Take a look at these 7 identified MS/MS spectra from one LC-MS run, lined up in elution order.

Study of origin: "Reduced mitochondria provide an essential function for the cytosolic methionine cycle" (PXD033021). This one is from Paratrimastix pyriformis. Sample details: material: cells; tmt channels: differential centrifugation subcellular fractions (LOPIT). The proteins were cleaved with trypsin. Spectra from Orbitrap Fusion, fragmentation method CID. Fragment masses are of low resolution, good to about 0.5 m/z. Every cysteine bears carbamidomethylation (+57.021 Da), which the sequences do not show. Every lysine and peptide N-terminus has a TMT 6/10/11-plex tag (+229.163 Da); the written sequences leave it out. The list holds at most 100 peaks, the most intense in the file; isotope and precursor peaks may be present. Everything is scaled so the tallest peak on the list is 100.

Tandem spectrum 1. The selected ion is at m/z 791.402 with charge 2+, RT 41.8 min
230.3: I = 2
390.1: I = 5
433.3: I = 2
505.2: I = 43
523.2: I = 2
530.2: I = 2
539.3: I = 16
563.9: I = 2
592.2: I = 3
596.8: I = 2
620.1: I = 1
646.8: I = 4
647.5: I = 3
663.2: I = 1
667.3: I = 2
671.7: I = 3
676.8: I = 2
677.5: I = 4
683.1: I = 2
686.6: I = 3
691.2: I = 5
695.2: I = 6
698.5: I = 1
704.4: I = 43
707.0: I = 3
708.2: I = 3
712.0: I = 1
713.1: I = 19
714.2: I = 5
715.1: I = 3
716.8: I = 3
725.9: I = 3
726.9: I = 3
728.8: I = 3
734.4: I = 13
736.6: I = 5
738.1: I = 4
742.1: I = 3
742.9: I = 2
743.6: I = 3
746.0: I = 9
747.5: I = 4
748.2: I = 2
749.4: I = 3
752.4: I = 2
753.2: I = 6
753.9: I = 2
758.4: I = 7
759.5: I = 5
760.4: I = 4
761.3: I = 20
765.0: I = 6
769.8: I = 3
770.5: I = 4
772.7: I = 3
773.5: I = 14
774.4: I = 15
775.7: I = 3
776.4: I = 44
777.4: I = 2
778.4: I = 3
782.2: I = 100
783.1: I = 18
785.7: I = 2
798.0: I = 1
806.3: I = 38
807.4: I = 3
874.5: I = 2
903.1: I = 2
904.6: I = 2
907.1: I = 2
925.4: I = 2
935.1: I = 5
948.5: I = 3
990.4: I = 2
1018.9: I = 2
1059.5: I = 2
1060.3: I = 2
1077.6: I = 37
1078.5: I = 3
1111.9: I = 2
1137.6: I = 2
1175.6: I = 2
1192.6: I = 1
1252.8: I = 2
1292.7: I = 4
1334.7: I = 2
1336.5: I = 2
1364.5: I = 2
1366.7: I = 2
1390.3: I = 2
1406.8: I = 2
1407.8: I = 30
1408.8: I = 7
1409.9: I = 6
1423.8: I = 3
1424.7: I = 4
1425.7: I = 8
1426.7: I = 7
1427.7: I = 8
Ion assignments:
  647.5 y3
  776.4 y4
  990.4 y6
  1077.6 y7
  539.3 y7(2+)
  596.8 y8(2+)
  390.1 b1
  505.2 b2
  592.2 b3
  691.2 b4
  806.3 b5
  1292.7 b7
  1407.8 b8
  704.4 b8(2+)
  758.4 y4-H2O
  1175.6 y8-NH3
  778.4 a5
  782.2 precursor-H2O(2+)
  777.4 y4 13C
  807.4 b5 13C
  1078.5 y7 13C
  1408.8 b8 13C
Shortlist:
- CDSVDEKDR [confident]
Mods: only the fixed ones; Formula: C58[13C]8H110N16[15N]2O24S; Share of listed intensity explained: 56%; From protein: Aspartate aminotransferase (PAPYR_930, A0ABQ8UXL7); Protein's organism: Paratrimastix pyriformis; Order taken from the database: none

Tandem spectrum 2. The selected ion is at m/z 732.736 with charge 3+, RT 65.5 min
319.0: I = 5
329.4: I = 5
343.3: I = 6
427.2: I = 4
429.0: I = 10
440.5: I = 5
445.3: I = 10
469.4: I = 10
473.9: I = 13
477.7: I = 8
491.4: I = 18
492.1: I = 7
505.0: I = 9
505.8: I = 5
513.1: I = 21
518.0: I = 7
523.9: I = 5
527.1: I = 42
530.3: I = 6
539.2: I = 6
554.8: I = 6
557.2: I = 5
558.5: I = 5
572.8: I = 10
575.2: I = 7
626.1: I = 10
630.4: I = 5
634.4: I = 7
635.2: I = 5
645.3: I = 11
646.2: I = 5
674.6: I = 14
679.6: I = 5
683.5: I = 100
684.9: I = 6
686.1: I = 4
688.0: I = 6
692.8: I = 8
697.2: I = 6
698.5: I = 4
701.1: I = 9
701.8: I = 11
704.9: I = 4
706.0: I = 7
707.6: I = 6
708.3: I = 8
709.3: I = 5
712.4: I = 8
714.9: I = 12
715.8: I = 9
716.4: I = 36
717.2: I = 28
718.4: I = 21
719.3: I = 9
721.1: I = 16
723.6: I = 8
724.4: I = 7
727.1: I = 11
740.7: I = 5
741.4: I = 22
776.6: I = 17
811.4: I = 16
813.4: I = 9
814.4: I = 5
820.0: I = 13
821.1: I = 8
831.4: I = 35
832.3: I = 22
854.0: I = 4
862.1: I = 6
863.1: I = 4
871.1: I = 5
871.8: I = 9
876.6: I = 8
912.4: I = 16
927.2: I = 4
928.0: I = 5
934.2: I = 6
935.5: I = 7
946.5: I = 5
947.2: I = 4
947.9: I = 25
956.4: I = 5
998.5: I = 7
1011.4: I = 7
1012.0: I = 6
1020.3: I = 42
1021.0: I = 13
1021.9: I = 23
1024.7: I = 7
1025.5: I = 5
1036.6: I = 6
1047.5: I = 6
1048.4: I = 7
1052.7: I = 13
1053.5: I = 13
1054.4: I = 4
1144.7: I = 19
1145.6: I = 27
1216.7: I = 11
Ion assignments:
  445.3 y4
  645.3 y6
  716.4 y7
  831.4 y8
  946.5 y9
  473.9 y9(2+)
  1047.5 y10
  1144.7 y11
  572.8 y11(2+)
  329.4 b1
  491.4 b7(2+)
  1052.7 b8
  527.1 b8(2+)
  626.1 b10(2+)
  683.5 b11(2+)
  741.4 b12(2+)
  776.6 b13(2+)
  820.0 b14(2+)
  876.6 b15(2+)
  912.4 b16(2+)
  947.9 b17(2+)
  813.4 y8-H2O
  674.6 b11-H2O(2+)
  727.1 precursor-H2O(3+)
  646.2 y6 13C
  832.3 y8 13C
Shortlist:
- VARPVQTAPTDDASLAAQR [confident]
Mods: only the fixed ones; Formula: C90[13C]4H159N28[15N]O31; Share of listed intensity explained: 44%; From protein: Uncharacterized protein (PAPYR_5087, A0ABQ8UKT0); Protein's organism: Paratrimastix pyriformis; Order taken from the database: A2-T7, Q18-R19

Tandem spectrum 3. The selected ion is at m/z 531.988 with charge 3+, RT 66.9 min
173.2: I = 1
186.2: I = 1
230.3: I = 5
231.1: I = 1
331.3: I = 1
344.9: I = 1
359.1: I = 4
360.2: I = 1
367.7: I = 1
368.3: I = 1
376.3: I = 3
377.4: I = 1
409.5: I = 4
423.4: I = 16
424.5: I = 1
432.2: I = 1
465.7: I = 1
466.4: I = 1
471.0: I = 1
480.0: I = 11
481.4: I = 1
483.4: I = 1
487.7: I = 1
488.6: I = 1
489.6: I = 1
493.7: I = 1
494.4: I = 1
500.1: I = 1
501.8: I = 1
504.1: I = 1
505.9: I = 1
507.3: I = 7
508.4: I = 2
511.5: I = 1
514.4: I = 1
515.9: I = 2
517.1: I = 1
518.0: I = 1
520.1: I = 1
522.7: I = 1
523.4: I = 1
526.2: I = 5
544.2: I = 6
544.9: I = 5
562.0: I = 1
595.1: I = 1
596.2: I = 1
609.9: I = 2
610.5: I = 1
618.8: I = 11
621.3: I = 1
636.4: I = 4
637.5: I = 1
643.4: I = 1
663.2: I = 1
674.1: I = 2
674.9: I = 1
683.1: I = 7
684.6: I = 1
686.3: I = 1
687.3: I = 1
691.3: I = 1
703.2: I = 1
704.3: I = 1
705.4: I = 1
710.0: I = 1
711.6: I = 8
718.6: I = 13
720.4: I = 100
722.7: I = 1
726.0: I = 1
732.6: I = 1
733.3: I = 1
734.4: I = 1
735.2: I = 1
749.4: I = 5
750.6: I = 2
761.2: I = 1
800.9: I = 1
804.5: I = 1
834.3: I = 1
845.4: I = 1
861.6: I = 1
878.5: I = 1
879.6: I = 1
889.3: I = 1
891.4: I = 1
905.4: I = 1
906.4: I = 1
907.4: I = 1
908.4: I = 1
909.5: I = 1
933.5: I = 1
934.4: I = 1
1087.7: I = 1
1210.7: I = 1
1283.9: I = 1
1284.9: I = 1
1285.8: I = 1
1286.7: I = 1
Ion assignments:
  376.3 y1
  507.3 y2
  636.4 y3
  749.4 y4
  618.8 y6(2+)
  359.1 b1
  423.4 b3(2+)
  480.0 b4(2+)
  544.2 b5(2+)
  526.2 precursor-H2O(3+)
  360.2 b1 13C
  377.4 y1 13C
  508.4 y2 13C
  637.5 y3 13C
  750.6 y4 13C
Shortlist:
- EKELEMK [confident]
Mods: only the fixed ones; Formula: C62[13C]12H127N12[15N]3O20S; Share of listed intensity explained: 29%; From protein: Coiled-coil domain-containing protein 86 (PAPYR_1156, A0ABQ8US98); Protein's organism: Paratrimastix pyriformis; Order taken from the database: K2-E3

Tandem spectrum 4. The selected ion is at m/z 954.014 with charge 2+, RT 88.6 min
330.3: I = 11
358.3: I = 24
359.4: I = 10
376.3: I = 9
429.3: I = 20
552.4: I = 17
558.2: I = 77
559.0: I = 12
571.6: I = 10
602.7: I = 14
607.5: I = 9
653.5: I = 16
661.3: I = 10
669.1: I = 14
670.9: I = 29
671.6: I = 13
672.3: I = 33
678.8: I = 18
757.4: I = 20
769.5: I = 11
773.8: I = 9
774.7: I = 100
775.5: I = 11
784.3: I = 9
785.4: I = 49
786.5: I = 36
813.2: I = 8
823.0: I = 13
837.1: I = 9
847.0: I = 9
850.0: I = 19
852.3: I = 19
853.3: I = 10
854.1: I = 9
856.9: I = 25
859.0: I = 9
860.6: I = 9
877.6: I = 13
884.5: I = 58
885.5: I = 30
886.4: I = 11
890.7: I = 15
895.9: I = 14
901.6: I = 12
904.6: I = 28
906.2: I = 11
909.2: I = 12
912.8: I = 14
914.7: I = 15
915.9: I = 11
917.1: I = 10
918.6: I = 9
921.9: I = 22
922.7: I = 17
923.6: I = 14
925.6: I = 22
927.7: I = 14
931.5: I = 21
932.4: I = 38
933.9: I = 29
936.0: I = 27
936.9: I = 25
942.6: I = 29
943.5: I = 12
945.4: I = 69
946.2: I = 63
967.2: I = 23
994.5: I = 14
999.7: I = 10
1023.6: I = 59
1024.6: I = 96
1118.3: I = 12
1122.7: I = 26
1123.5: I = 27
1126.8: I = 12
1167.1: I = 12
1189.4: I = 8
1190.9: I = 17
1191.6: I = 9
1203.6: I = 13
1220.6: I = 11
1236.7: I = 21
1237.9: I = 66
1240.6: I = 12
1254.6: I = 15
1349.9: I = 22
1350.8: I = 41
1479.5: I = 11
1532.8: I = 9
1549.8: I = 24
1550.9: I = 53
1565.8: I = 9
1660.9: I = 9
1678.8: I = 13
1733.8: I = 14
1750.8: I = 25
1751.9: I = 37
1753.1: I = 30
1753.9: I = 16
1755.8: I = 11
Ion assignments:
  552.4 y4
  852.3 y7
  1023.6 y10
  1122.7 y11
  1549.8 y15
  358.3 b1
  429.3 b2
  558.2 b3
  785.4 b5
  884.5 b6
  1126.8 b10
  1254.6 b11
  1532.8 y15-NH3
  330.3 a1
  757.4 a5
  653.5 y5 or b4-H2O
  1236.7 y12 or b11-H2O
  945.4 precursor-H2O(2+)
  559.0 b3 13C
  853.3 y7 13C
  885.5 b6 13C
Shortlist:
- QAELNVGGGAQTYITR [confident]
Mods: only the fixed ones; Formula: C79[13C]4H136N23[15N]O27; Share of listed intensity explained: 27%; From protein: Profilin (PAPYR_7063, A0ABQ8UHU8); Protein's organism: Paratrimastix pyriformis; Order taken from the database: L4-N5, Y13-R16

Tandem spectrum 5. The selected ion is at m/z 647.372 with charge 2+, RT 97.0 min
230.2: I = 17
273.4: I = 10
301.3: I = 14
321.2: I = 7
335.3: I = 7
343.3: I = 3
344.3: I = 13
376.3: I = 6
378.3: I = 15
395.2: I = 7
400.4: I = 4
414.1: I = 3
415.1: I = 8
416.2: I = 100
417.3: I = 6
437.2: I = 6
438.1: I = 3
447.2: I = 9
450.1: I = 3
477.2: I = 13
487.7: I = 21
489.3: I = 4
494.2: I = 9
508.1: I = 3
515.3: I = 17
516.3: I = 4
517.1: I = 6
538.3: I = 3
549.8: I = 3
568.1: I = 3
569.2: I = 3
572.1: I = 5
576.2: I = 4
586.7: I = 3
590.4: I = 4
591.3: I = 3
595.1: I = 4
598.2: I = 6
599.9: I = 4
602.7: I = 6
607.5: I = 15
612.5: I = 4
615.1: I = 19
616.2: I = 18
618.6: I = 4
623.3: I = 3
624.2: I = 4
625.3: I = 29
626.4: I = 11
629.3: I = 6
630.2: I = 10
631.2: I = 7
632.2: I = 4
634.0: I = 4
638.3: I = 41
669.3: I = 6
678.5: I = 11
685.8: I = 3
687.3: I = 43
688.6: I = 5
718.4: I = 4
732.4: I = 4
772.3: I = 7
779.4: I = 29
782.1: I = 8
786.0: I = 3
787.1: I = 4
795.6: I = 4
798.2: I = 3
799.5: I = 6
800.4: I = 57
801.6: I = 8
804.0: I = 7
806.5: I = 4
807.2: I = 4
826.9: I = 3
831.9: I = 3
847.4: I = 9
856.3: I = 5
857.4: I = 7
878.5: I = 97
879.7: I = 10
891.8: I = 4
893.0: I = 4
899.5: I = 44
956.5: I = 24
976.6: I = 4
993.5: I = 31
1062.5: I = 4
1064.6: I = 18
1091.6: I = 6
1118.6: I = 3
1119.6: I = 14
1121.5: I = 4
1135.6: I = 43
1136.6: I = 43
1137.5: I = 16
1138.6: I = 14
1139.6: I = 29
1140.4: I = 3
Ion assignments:
  395.2 y3
  494.2 y4
  678.5 y6
  779.4 y7
  878.5 y8
  993.5 y9
  301.3 b1
  416.2 b2
  515.3 b3
  687.3 b5
  800.4 b6
  899.5 b7
  956.5 b8
  1119.6 b9
  321.2 y2-NH3
  378.3 y3-NH3
  477.2 y4-NH3
  590.4 y5-NH3
  598.2 b4-H2O
  669.3 b5-H2O
  1091.6 a9
  638.3 precursor-H2O(2+)
  417.3 b2 13C
  516.3 b3 13C
  801.6 b6 13C
  879.7 y8 13C
Shortlist:
- ADVTAIVGYR [confident]
Mods: only the fixed ones; Formula: C55[13C]4H97N14[15N]O17; Share of listed intensity explained: 51%; From protein: Dipeptidyl peptidase IV (CD26) (PAPYR_7888, A0ABQ8UBU6); Protein's organism: Paratrimastix pyriformis; Order taken from the database: none

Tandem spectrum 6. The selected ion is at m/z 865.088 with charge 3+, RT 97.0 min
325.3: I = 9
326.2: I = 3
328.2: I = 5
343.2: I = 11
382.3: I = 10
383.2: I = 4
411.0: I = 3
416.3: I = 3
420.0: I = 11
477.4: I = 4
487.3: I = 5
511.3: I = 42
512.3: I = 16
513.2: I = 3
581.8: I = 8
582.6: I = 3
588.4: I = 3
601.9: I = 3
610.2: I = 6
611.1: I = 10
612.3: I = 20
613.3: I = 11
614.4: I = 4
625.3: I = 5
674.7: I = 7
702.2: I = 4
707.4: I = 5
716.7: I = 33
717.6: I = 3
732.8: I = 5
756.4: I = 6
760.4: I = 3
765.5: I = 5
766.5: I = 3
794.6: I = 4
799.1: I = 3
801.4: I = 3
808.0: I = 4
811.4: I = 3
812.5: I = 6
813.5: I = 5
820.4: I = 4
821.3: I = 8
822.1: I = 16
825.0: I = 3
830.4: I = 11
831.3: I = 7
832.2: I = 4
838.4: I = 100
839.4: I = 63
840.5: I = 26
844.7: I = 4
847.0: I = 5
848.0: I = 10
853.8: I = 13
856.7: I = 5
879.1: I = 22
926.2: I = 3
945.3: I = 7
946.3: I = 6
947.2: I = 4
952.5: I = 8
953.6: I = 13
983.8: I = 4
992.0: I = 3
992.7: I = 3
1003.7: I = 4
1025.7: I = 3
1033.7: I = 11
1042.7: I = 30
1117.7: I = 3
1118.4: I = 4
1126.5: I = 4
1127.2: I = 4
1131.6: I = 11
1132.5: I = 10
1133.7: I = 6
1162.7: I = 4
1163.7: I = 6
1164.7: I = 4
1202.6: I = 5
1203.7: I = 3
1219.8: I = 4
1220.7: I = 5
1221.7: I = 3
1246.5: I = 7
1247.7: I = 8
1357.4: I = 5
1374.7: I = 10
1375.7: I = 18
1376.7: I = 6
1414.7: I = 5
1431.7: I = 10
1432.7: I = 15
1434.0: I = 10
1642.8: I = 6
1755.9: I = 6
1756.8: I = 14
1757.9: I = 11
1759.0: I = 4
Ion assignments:
  343.2 y3
  511.3 y5
  612.3 y6
  838.4 y8
  420.0 y8(2+)
  952.5 y9
  1162.7 y11
  581.8 y11(2+)
  610.2 y12(2+)
  825.0 y16(2+)
  416.3 b1
  487.3 b2
  588.4 b3
  830.4 b6
  1131.6 b9
  1246.5 b10
  1374.7 b11
  1431.7 b12
  716.7 b12(2+)
  1755.9 b15
  325.3 y3-H2O
  1202.6 y12-NH3
  707.4 b12-H2O(2+)
  512.3 y5 13C
  831.3 b6 13C
  839.4 y8 13C
  1203.7 y12-NH3 13C
Shortlist:
- WATNGADGEDQGPLNPETPAPAR [confident]
Mods: only the fixed ones; Formula: C108[13C]4H170N31[15N]O39; Share of listed intensity explained: 46%; From protein: CUB domain-containing protein (PAPYR_1095, A0ABQ8UVL7); Protein's organism: Paratrimastix pyriformis; Order taken from the database: N4-A6, G8-E9, P13-L14, P16-E17, P19-A20, P21-R23

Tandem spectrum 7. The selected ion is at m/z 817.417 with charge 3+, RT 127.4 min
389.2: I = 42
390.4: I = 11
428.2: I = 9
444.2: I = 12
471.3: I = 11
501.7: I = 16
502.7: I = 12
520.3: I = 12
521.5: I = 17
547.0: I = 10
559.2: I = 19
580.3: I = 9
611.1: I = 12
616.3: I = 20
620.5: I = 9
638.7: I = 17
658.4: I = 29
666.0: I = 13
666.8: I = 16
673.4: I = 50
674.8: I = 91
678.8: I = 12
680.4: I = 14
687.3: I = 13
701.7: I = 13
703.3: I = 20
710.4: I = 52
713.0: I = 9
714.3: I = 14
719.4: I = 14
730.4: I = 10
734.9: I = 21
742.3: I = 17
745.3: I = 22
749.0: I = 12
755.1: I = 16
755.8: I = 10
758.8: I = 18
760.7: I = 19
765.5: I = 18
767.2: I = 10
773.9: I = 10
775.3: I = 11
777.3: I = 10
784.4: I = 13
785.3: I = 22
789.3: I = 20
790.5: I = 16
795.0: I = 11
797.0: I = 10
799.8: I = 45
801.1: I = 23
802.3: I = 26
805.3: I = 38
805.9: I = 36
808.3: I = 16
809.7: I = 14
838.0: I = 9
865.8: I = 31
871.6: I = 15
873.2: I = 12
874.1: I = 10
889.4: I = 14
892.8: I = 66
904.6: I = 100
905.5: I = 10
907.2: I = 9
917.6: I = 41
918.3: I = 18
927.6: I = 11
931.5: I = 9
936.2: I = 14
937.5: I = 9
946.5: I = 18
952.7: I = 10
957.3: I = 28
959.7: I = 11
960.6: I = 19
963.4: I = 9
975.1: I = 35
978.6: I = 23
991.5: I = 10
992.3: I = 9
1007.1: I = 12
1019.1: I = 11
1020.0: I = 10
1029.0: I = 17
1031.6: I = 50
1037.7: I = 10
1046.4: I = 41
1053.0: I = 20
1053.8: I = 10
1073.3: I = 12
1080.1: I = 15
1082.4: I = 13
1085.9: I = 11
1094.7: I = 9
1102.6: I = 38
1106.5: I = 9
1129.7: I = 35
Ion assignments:
  389.2 y3
  673.4 y7
  917.6 y9
  1102.6 y11
  730.4 y14(2+)
  773.9 y15(2+)
  444.2 b2
  658.4 b4
  805.3 b5
  904.6 b6
  991.5 b7
  674.8 b10(2+)
  710.4 b11(2+)
  975.1 b17(2+)
  1129.7 b20-H2O(2+)
  559.2 b3 or y5
  616.3 y6 or y12(2+)
  946.5 y18(2+) or b16(2+)
  1031.6 y10 or b18(2+)
  390.4 y3 13C
  905.5 b6 13C
Shortlist:
- LTDVFVSDNQANDEGGGITLR [confident]
Mods: only the fixed ones; Formula: C101[13C]4H169N28[15N]O38; Share of listed intensity explained: 37%; From protein: 26S proteasome regulatory subunit 6B (PAPYR_3139, A0ABQ8UPX1); Protein's organism: Paratrimastix pyriformis; Order taken from the database: L1-T2, D3-V4, D8-Q10, D13-E14, T19-R21